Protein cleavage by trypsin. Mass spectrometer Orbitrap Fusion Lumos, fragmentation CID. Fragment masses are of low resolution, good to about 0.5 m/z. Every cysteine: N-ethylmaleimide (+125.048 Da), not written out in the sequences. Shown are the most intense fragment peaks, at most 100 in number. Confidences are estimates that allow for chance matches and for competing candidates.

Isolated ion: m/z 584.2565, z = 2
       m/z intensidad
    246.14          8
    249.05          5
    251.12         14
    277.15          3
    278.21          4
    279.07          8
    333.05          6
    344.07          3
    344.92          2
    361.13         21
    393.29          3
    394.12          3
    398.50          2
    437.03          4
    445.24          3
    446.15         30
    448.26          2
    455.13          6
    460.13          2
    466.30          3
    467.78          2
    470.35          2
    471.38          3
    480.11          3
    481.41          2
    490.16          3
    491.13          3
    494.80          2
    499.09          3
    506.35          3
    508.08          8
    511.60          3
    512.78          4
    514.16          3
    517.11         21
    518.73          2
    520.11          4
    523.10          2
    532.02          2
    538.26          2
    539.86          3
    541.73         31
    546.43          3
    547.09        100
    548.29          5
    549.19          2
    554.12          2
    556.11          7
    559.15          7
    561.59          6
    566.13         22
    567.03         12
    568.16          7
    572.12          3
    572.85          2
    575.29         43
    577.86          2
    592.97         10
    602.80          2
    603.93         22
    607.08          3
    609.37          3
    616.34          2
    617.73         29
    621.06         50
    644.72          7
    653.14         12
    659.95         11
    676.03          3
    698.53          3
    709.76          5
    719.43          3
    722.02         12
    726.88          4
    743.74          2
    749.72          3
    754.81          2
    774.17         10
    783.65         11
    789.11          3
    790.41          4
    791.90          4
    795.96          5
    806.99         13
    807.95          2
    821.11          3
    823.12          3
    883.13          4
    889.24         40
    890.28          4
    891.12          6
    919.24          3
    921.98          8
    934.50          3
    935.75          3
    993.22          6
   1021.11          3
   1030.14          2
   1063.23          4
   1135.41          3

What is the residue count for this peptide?
It has 9 residues.

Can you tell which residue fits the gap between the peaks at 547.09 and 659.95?
For a gap of 112.86, the match is leucine or isoleucine (L/I), with residue mass 113.08.

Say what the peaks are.
246.14 (y2+), 361.13 (y3+), 547.09 (y4+), 659.95 (y5+), 774.17 (y6+), 889.24 (y7+), 279.07 (b2+), 508.08 (b4+), 621.06 (b5+), 806.99 (b6+), 993.22 (b8+), 603.93 (b5-NH3+), 789.11 (b6-H2O+), 251.12 (a2+), 575.29 (p-H2O++), 548.29 (y4+ iso1), 807.95 (b6+ iso1), 890.28 (y7+ iso1)

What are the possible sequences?
DYDNIWDAR, secure, 99%

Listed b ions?
b2, b4, b5, b6 and b8.

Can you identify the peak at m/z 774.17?
What appears at m/z 774.17 is y6+, namely the last 6 residues (NIWDAR), charge 1+.